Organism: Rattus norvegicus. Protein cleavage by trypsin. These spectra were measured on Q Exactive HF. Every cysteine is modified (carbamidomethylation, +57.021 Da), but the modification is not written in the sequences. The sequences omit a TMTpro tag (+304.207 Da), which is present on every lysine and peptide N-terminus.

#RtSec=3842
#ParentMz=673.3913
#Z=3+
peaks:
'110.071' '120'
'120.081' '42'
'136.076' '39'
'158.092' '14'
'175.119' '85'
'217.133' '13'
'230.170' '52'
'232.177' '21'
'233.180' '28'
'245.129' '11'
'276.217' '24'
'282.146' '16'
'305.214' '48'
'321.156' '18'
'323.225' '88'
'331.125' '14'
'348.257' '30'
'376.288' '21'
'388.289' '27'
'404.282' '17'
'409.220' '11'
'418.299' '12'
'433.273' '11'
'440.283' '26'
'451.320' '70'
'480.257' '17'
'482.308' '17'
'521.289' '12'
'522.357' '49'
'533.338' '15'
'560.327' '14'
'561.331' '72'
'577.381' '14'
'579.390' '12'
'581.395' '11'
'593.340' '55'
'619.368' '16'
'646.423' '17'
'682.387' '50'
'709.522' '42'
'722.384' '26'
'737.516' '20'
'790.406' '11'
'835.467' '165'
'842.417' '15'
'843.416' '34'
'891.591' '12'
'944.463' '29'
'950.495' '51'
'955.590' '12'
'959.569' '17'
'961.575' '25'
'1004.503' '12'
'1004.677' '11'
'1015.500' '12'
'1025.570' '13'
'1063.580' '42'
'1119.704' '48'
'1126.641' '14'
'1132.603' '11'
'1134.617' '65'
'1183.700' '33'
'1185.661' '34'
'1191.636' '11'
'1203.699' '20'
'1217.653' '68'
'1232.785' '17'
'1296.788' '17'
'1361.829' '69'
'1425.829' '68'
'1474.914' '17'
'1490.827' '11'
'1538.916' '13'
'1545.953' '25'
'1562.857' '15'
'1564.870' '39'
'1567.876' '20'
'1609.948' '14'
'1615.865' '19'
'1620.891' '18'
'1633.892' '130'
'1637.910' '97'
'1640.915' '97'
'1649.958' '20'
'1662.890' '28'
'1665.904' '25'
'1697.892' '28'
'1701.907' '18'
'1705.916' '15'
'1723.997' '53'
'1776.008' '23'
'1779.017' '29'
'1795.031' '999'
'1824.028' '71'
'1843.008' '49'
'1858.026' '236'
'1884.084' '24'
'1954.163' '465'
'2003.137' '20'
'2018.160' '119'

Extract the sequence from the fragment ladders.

The precursor's neutral mass is 2017.152 Da, given m/z 673.3913 and charge 3+.

With water plus a proton (19.018) as the starting point, the y ladder from the C-terminus reads:
y1 175.119: +156.101 = R
y3 409.220: +234.101 = tentatively A + Y, or F + S, or H + P, order unknown
y4 480.257: +71.037 = A
y5 593.340: +113.083 = L/I
y6 722.384: +129.044 = E
y7 835.467: +113.083 = L/I
y8 950.495: +115.028 = D
y9 1063.580: +113.085 = L/I
y10 1134.617: +71.037 = A
Going from the last y ion to the whole peptide (MH+): 883.54 = tentatively K(+304.21) + M(+15.99), after taking off the terminal +304.21, order unknown

b-ion ladder, read starting at the N-terminus, from a single proton (1.007):
b1 737.516: +736.509 = K(+304.21) with the terminal +304.21
b3 955.590: +218.074 = tentatively A + M(+15.99), or M + S, order unknown
b5 1183.700: +228.110 = tentatively D + L/I, or E + V, or M + P, order unknown
b6 1296.788: +113.088 = L/I
b7 1425.829: +129.041 = E
b8 1538.916: +113.087 = L/I
b9 1609.948: +71.032 = A
(MH+ - H2O) less the final b ion: 390.20 = a gap, left open

Joining the ladders at b 737.516 and y 1134.617: 147.03 = M(+15.99)

Putting the steps together: KM(+15.99)ALDLELA[gap 234.101]R. This is not a full sequence. Any L could be I.

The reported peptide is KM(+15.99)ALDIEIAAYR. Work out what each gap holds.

AY weighs 234.100, for the gap of 234.101.
Whole peptide: calculated 2017.153 Da, measured 2017.152.

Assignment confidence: 99%
Ions assigned: y1 = 175.119; y3 = 409.220; y4 = 480.257; y5 = 593.340; y6 = 722.384; y7 = 835.467; y8 = 950.495; y9 = 1063.580; y10 = 1134.617; b1 = 737.516; b3 = 955.590; b5 = 1183.700; b6 = 1296.788; b7 = 1425.829; b8 = 1538.916; b9 = 1609.948; y1-NH3 = 158.092; y2-NH3 = 321.156; y11-CH4SO = 1217.653; b3-CH4SO = 891.591; b4-CH4SO = 1004.677; b5-CH4SO = 1119.704; b6-CH4SO = 1232.785; b7-CH4SO = 1361.829; b8-CH4SO = 1474.914; b9-CH4SO = 1545.953; a1 = 709.522; prec = 2018.160; immonium Y = 136.076; cleaved tag = 305.214